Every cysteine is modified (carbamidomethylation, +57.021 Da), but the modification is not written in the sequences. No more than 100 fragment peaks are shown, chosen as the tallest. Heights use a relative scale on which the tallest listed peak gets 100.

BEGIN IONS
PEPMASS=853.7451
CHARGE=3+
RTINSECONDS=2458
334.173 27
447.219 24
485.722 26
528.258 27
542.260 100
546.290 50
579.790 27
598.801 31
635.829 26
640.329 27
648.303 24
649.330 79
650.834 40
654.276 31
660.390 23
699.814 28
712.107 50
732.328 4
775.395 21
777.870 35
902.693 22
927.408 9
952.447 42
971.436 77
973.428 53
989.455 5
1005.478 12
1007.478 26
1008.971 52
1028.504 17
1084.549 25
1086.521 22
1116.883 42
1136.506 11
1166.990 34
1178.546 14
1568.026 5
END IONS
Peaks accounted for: 447.219 (y4) | 546.290 (y5 +V) | 1005.478 (y9) | 485.722 (b8++) | 542.260 (b9++ +I) | 598.801 (b10++ +I) | 649.330 (b11++ +T) | 777.870 (b13++ +QE) | 1007.478 (b17++) | 1178.546 (b20++ +VNE) | 640.329 (b11-H2O++)
Possible sequences:
  HKMDSEELIITQEACDIVNEGK (confidence 0.90)
Mods: only the fixed ones | Intensity explained: 36% | Bonds covered: 8 of 21 | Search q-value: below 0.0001 | Protein match: S-adenosylmethionine:tRNA ribosyltransferase-isomerase (queA, A5FMM5) | Neutral mass: 2558.213 Da | Stretches of unproven order: H1-L8, Q12-E13, A14-I17, N19-E20, G21-K22

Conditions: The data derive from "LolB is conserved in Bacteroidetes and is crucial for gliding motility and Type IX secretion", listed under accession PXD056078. Sample from Flavobacterium johnsoniae. Cleavage enzyme: trypsin. Acquired on timsTOF Pro.